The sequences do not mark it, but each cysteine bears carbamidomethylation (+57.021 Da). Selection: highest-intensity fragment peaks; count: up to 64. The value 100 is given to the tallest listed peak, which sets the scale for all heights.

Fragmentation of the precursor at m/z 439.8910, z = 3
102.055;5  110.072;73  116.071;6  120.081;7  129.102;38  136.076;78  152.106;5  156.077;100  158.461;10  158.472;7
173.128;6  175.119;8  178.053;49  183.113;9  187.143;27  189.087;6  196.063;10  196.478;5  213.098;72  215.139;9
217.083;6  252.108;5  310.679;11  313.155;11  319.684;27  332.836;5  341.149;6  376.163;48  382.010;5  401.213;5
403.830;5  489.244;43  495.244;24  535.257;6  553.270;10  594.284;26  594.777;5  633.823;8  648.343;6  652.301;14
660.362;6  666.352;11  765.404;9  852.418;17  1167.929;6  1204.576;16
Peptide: LTNHSLYLYGH (almost certain)
Mods: none
Chemical formula: C61H88N16O17
Bonds covered: 10 of 10
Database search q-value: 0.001
Species: Escherichia coli
Observed mass: 1316.651 Da
Specificity: one end was not made by the enzyme
Residues the ladder does not order: none
Ions assigned:
  110.072 immonium H
  136.076 immonium Y
  156.077 y1
  187.143 a2
  213.098 y2
  215.139 b2
  252.108 int. NH
  376.163 y3
  489.244 y4
  495.244 y8++
  535.257 b5-H2O
  553.270 b5
  594.284 y10-NH3++
  648.343 b6-H2O
  652.301 y5
  666.352 b6
  765.404 y6
  852.418 y7
  1204.576 y10

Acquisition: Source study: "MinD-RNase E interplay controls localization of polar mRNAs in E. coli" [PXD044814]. The biological material was derived from Escherichia coli. Sample details: strain: chi1488 (minicell-producing); material: minicells (cell poles); extract: anti-GFP pull-down of MS2-GFP-bound RNA, on-bead tryptic digest. Digestion protease: trypsin. Acquired on Q Exactive Plus. Fragment m/z values are singly charged equivalents where a charge could be assigned, and as recorded otherwise.